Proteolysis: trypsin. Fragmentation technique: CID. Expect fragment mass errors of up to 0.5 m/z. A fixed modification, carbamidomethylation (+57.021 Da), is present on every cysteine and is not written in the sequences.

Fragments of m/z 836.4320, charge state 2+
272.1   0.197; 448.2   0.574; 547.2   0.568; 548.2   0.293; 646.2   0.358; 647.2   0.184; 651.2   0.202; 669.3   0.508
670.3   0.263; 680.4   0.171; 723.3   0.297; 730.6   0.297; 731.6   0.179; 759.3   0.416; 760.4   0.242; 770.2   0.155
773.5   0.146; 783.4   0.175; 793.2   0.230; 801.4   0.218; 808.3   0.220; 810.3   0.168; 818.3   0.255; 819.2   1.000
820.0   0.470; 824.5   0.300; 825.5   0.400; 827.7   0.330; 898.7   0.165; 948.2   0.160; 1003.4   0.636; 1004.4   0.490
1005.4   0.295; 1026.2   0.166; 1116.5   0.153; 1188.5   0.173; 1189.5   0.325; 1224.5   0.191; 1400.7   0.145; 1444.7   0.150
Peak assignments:
y4	448.2
y5 +V	547.2
y6 +V	646.2
y7 +L	759.3
y13	1444.7
y13^2	723.3
b11	1224.5
prec-18^2	827.7
y6 isotope	647.2
y7 isotope	760.4
Hits:
1. VQLEDDNVLVVSGER [90%]
Mods: none
Explained intensity: 28%
Precursor neutral mass: 1670.849 Da